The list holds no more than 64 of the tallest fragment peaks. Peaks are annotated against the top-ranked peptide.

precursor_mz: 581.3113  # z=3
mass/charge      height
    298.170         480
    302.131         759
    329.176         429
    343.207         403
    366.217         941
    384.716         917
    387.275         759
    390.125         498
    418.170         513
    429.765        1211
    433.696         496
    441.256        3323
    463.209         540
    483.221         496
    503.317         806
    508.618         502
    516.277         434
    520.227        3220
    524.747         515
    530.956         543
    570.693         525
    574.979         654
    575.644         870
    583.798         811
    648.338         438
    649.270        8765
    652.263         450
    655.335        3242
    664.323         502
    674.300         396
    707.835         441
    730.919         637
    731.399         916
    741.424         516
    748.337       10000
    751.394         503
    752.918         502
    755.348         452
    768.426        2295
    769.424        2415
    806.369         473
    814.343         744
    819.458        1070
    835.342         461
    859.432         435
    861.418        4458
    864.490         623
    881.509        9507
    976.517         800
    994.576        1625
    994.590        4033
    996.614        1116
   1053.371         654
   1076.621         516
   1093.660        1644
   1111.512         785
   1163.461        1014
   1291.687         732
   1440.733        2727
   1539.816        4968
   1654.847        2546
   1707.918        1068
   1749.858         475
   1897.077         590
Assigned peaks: 463.209 y_3, 520.227 y_4, 649.270 y_5, 748.337 y_6, 861.418 y_7, 655.335 b_5, 768.426 b_6, 384.716 b_6^2+, 881.509 b_7, 441.256 b_7^2+, 994.590 b_8, 1093.660 b_9, 1539.816 y_12-H2O, 751.394 b_6-NH3, 864.490 b_7-NH3, 1076.621 b_9-NH3, 575.644 precursor-NH3^3+
First choice: SPQQK[+86.0368]LIIVEGC[+57.0215]QR (fairly confident)
Modifications: hydroxyisobutyrylation on K5 and carbamidomethylation on C12
Chemical formula: C74H128N22O24S
Theoretical neutral mass: 1740.9193 Da
Matched intensity: 62%
Backbone bonds with an ion: 7 of 13
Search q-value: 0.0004
Neutral mass: 1740.912 Da
Termini: one end was not made by the enzyme
Order not shown by the fragments: S1-K5, C12-R14

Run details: Organism(s): Mus musculus. Recorded for this sample: material: kidney. The peptides come from proteins digested with trypsin. Data were collected on timsTOF Pro. Fragments with a clear isotope pattern were recalculated as singly charged ions.